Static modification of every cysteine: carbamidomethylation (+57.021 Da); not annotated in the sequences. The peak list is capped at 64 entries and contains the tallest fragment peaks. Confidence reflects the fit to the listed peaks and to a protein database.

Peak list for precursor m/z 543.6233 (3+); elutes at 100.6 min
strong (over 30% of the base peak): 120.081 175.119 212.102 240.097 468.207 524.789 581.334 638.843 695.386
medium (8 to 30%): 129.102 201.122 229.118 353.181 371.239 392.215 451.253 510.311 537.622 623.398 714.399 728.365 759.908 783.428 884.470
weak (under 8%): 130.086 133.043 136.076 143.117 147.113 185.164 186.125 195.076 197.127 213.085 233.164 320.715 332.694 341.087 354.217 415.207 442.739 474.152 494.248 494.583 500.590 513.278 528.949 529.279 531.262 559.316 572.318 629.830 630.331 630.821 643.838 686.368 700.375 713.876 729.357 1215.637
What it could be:
1. QE[-18.0106]LDLFTCLRPVR	likely, 65%
Ions assigned: 175.119 y(1), 371.239 y(3), 186.125 y(3)^2+, 320.715 y(5)^2+, 451.253 y(7)^2+, 524.789 y(8)^2+, 581.334 y(9)^2+, 638.843 y(10)^2+, 695.386 y(11)^2+, 240.097 b(2), 353.181 b(3), 468.207 b(4), 728.365 b(6), 510.311 y(4)-NH3, 623.398 y(5)-NH3, 783.428 y(6)-NH3, 392.215 y(6)-NH3^2+, 884.470 y(7)-NH3, 442.739 y(7)-NH3^2+, 630.331 y(10)-NH3^2+, 212.102 a(2), 537.622 precursor-H2O^3+, 197.127 internal PV, 201.122 internal LD-CO, 229.118 internal LD, 120.081 Imm-F, 133.043 Imm-C(cam)

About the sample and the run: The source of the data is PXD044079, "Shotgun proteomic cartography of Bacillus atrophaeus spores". Sample from Bacillus atrophaeus ATCC 9372. Recorded for this sample: strain: ATCC 9372; material: spores; extract: SDS-PAGE single band, trypsin digest. Digest: trypsin. Measurements were performed with Q Exactive HF as the instrument.